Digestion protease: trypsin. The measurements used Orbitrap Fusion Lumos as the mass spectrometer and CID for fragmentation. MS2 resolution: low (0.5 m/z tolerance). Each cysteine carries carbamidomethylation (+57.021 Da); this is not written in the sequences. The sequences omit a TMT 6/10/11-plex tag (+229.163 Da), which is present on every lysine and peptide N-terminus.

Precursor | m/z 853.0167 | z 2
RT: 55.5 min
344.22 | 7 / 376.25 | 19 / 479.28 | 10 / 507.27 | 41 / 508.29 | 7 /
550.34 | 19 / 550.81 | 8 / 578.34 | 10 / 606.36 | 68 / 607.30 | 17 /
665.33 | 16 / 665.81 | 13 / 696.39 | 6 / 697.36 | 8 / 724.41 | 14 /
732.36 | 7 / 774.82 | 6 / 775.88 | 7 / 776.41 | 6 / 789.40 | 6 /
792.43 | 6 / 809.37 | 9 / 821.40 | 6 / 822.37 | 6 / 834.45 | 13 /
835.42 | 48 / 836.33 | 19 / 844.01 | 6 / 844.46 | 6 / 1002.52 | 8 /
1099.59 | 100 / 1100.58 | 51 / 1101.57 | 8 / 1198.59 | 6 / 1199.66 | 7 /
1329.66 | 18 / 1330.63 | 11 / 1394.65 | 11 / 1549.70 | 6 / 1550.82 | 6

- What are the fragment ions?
  376.25 → y1
1002.52 → y5
1099.59 → y6
550.34 → y6++
1198.59 → y7
344.22 → b1
507.27 → b2
606.36 → b3
1329.66 → b8
665.33 → b8++
479.28 → a2
578.34 → a3
844.01 → precursor-H2O++
508.29 → b2 M+1
607.30 → b3 M+1
1100.58 → y6 M+1
1330.63 → b8 M+1

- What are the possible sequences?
  NYVPPKGDK
How sure: firm
Alternatives: none found

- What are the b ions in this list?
  b1, b2, b3 and b8.